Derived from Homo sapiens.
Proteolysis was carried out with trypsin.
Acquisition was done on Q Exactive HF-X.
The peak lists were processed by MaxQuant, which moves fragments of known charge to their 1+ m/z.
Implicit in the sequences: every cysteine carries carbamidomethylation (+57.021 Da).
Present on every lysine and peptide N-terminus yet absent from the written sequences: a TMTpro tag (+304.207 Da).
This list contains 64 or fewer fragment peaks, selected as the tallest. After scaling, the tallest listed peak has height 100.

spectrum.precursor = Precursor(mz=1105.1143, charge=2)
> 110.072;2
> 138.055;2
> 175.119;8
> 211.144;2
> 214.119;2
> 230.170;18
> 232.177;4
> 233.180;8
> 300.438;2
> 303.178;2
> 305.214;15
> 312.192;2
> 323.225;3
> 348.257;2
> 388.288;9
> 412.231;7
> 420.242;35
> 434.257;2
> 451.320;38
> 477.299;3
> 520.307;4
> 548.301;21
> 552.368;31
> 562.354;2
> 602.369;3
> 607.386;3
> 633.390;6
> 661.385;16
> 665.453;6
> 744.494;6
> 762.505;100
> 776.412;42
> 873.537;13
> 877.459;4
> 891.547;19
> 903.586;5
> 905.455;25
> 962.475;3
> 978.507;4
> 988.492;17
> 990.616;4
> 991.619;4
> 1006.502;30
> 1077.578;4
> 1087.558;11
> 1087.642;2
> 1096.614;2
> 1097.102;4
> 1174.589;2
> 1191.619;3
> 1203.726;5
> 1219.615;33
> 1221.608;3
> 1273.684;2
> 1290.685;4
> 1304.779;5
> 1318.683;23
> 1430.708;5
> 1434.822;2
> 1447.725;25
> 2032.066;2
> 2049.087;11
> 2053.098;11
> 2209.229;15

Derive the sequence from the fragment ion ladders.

Taking the precursor at m/z 1105.1143 with its charge of 2+, we get a neutral mass of 2208.214 Da.

The y ions, taken from the C-terminus, build up from water plus a proton (19.018):
y1 451.320: +432.302 = K(+304.21)
y2 552.368: +101.048 = T
y3 665.453: +113.085 = L/I
y4 762.505: +97.052 = P
y5 891.547: +129.042 = E
y6 990.616: +99.069 = V
y8 1203.726: +213.110 = tentatively G + R, or N + V, order unknown
y9 1304.779: +101.053 = T
Last y ion to MH+: 904.44 = residues not identified by this step

In the b series, reading runs from the N-terminus and begins at a proton (1.007):
b1 420.242: +419.235 = D with the terminal +304.21
b2 548.301: +128.059 = Q
b3 661.385: +113.084 = L/I
b4 776.412: +115.027 = D
b5 905.455: +129.043 = E
b6 1006.502: +101.047 = T
b8 1219.615: +213.113 = tentatively G + R, or N + V, order unknown
b9 1318.683: +99.068 = V
b10 1447.725: +129.042 = E

Reading, N- to C-terminus: DQLDET[213.113 Da]VEPLTK (unresolved stretches are given as masses). Read L as L or I.

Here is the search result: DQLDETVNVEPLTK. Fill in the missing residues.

The gap of 213.113 is VN, calculated 213.111.
Whole peptide: calculated 2208.213 Da, measured 2208.214.

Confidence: 0.99
Fragment assignments: 762.505 [y4]; 776.412 [b4]; 451.320 [y1]; 420.242 [b1]; 1219.615 [b8]; 552.368 [y2]; 1006.502 [b6]; 1447.725 [b10]; 905.455 [b5]; 1318.683 [b9]; 548.301 [b2]; 891.547 [y5]; 988.492 [b6-H2O]; 661.385 [b3]; 2209.229 [parent]; 305.214 [tag ion]; 873.537 [y5-H2O]; 1087.558 [b7-H2O]; 633.390 [a3]; 744.494 [y4-H2O]; 665.453 [y3]; 1430.708 [b10-NH3]; 1304.779 [y9]; 1203.726 [y8]; 991.619 [y6 M+1]; 990.616 [y6]; 520.307 [a2]; 1290.685 [a9]; 877.459 [a5]; 978.507 [a6]; 602.369 [y8 2+]; 1191.619 [a8]; 214.119 [int. VN]; 312.192 [int. PLT]; 211.144 [int. PL]; 1087.642 [y7-NH3]